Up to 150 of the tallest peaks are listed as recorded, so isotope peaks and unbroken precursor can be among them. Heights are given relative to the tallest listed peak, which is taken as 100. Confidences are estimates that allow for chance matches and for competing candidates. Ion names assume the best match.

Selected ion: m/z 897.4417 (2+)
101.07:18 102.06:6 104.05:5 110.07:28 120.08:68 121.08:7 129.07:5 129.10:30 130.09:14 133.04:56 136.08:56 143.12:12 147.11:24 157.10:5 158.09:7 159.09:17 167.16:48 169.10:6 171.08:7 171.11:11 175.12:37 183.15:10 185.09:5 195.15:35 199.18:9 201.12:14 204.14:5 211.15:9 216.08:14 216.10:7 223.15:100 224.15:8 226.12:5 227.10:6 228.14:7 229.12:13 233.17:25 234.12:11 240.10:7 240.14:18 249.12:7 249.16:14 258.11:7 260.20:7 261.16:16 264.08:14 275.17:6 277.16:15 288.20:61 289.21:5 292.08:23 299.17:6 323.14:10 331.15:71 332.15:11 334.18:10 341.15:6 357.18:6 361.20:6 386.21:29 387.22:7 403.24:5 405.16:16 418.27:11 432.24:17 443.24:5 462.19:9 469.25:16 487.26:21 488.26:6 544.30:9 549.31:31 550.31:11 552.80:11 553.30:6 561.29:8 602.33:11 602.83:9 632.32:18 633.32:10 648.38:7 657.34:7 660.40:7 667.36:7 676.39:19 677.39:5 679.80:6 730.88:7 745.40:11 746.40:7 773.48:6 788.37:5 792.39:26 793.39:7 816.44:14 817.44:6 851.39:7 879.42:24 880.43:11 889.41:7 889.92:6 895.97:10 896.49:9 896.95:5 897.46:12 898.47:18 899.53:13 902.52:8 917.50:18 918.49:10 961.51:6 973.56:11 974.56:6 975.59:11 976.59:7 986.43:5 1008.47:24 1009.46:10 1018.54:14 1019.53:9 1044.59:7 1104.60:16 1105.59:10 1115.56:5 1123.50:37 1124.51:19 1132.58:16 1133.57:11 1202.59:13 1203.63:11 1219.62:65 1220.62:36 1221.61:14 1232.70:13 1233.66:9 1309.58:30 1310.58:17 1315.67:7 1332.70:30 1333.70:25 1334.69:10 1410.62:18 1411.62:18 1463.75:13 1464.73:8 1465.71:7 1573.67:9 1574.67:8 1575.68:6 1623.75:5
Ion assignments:
102.06 → E immonium
104.05 → M immonium
133.04 → C(cam) immonium
143.12 → a2
158.09 → y1-NH3
159.09 → W immonium
171.11 → b2
175.12 → y1
331.15 → b3
332.15 → b3 isotope
361.20 → y2
405.16 → internal C(cam)ML
432.24 → y3
462.19 → b4
561.29 → y4
632.32 → y5
633.32 → y5 isotope
745.40 → y6
746.40 → y6 isotope
816.44 → y7
817.44 → y7 isotope
917.50 → y8
1018.54 → y9
1115.56 → y10-NH3
1132.58 → y10
1202.59 → y11-NH3
1219.62 → y11
1220.62 → y11 isotope
1315.67 → y12-NH3
1332.70 → y12
1333.70 → y12 isotope
1463.75 → y13
1623.75 → y14
Top candidate: AVC(cam)MLSNTTAIAEAWR - 99%
PTMs: carbamidomethylation on C3 | Molecular formula: C76H124N22O24S2 | Monoisotopic mass: 1792.8600 Da | Intensity explained: 27% | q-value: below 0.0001 | Protein match: Tubulin alpha chain (TUB1, P87066) | Position in protein: 375-390 | Taxon: Candida albicans | Residues the ladder does not order: A1-V2

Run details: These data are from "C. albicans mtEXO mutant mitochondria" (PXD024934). Sample organism: Candida albicans. The sample: material: isolated mitochondria; extract: FASP trypsin digest. Enzyme used for proteolysis: trypsin. Acquisition details: instrument LTQ Orbitrap Elite, fragmentation HCD.